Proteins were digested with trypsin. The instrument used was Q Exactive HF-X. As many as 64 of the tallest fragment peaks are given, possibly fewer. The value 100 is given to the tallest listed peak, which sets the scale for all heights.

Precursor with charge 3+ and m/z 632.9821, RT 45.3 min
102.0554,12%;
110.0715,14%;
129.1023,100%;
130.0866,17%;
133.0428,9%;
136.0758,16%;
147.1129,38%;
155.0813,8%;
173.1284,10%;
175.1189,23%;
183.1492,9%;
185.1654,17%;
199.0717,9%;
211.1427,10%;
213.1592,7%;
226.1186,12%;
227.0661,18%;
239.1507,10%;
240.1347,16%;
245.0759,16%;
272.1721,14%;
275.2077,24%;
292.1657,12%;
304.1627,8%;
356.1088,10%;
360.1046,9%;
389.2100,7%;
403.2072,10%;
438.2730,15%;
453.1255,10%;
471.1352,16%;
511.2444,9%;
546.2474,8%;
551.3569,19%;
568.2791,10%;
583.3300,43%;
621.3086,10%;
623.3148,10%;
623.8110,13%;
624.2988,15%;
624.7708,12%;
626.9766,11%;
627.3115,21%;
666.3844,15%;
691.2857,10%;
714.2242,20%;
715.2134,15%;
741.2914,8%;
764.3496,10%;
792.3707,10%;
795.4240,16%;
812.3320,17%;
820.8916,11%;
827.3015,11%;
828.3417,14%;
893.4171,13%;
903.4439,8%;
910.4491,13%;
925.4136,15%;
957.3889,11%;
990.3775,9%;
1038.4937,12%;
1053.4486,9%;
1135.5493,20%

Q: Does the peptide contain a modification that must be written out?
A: No, none.

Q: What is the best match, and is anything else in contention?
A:
1) QKIEEAIKEHEEEER (high, 99%)

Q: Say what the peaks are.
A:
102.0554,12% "imm E";
110.0715,14% "imm H";
129.1023,100% "n/a";
130.0866,17% "n/a";
133.0428,9% "n/a";
136.0758,16% "n/a";
147.1129,38% "n/a";
155.0813,8% "n/a";
173.1284,10% "n/a";
175.1189,23% "y1";
183.1492,9% "n/a";
185.1654,17% "n/a";
199.0717,9% "n/a";
211.1427,10% "n/a";
213.1592,7% "n/a";
226.1186,12% "n/a";
227.0661,18% "n/a";
239.1507,10% "b2-H2O";
240.1347,16% "b2-NH3";
245.0759,16% "n/a";
272.1721,14% "n/a";
275.2077,24% "n/a";
292.1657,12% "n/a";
304.1627,8% "y2";
356.1088,10% "n/a";
360.1046,9% "n/a";
389.2100,7% "n/a";
403.2072,10% "n/a";
438.2730,15% "n/a";
453.1255,10% "n/a";
471.1352,16% "n/a";
511.2444,9% "n/a";
546.2474,8% "n/a";
551.3569,19% "n/a";
568.2791,10% "n/a";
583.3300,43% "n/a";
621.3086,10% "n/a";
623.3148,10% "n/a";
623.8110,13% "n/a";
624.2988,15% "n/a";
624.7708,12% "n/a";
626.9766,11% "prec-H2O+++";
627.3115,21% "prec-NH3+++";
666.3844,15% "n/a";
691.2857,10% "y5";
714.2242,20% "n/a";
715.2134,15% "n/a";
741.2914,8% "n/a";
764.3496,10% "y12++";
792.3707,10% "n/a";
795.4240,16% "b7-NH3";
812.3320,17% "n/a";
820.8916,11% "y13++";
827.3015,11% "n/a";
828.3417,14% "y6";
893.4171,13% "n/a";
903.4439,8% "n/a";
910.4491,13% "n/a";
925.4136,15% "n/a";
957.3889,11% "y7";
990.3775,9% "n/a";
1038.4937,12% "n/a";
1053.4486,9% "n/a";
1135.5493,20% "n/a"

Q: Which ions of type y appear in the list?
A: y1, y2, y5, y6, y7, y12 and y13.

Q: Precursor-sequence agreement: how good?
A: A theoretical m/z of 632.9814 puts the error at +1.0 ppm.

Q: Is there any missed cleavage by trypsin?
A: 2, namely after K2 and K8.